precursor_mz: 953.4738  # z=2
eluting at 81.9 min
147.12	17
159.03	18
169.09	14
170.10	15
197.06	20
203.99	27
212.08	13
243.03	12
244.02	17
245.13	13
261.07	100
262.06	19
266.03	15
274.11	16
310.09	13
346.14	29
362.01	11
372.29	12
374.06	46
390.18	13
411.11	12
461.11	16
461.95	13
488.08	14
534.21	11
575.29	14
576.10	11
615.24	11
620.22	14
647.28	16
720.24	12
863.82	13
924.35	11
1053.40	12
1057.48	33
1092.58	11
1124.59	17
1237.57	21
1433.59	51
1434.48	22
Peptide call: (+43.01)-C(+57.02)GLVPVLAENYLSQDGK, probability 85%
Monoisotopic mass: 1904.9302 Da
Bonds covered: 10 of 16
Peaks accounted for:
147.12 → y1
203.99 → b1 or y2
243.03 → b2-18
261.07 → b2
346.14 → a3
374.06 → b3
534.21 → y5
647.28 → y6
924.35 → y8
1053.40 → y9
1124.59 → y10
1237.57 → y11
1433.59 → y13
1434.48 → y13 M+1

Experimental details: Enzymatic digestion was performed using trypsin. The fragmentation method was HCD. Fragment masses are of low resolution, good to about 0.5 m/z.